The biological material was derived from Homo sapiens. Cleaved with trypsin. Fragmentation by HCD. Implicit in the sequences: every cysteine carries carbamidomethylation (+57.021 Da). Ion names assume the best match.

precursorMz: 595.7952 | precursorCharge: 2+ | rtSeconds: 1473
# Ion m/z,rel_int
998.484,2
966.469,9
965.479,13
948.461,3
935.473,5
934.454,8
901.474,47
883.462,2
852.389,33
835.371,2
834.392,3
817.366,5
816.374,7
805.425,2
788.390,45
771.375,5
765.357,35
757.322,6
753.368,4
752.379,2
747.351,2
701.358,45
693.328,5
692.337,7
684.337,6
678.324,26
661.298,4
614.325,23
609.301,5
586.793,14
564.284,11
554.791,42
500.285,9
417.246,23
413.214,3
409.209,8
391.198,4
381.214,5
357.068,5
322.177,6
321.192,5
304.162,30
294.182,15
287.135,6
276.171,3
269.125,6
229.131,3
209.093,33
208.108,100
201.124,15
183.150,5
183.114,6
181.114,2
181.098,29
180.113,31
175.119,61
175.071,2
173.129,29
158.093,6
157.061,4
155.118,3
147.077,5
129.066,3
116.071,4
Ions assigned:
internal SS-CO 147.077
internal SS-H2O 157.061
y1-NH3 158.093
internal LS-CO 173.129
internal SS 175.071
y1 175.119
internal LS-H2O 183.114
internal LS 201.124
b2-H2O 208.108
b2-NH3 209.093
y2-NH3 287.135
y2 304.162
b3-H2O 321.192
b3-NH3 322.177
b4-NH3 409.209
y3 417.246
y4-CH4SO 500.285
y4 564.284
p-H2O++ 586.793
b6-H2O 609.301
y5-CH4SO 614.325
y5-NH3 661.298
y5 678.324
y6-CH4SO 701.358
y6-H2O 747.351
b7-NH3 757.322
y6 765.357
y7-CH4SO 788.390
y7 852.389
y8-CH4SO 901.474
y8 965.479
Candidates:
* QPLSSNM[Oxidation]IER | almost certain
Modifications: oxidation on M7 | Theoretical neutral mass: 1189.5761 Da | Precursor mass error: -0.2 ppm | Matched intensity: 73% | Backbone bonds with an ion: 8 of 9 | Measured neutral mass: 1189.576 Da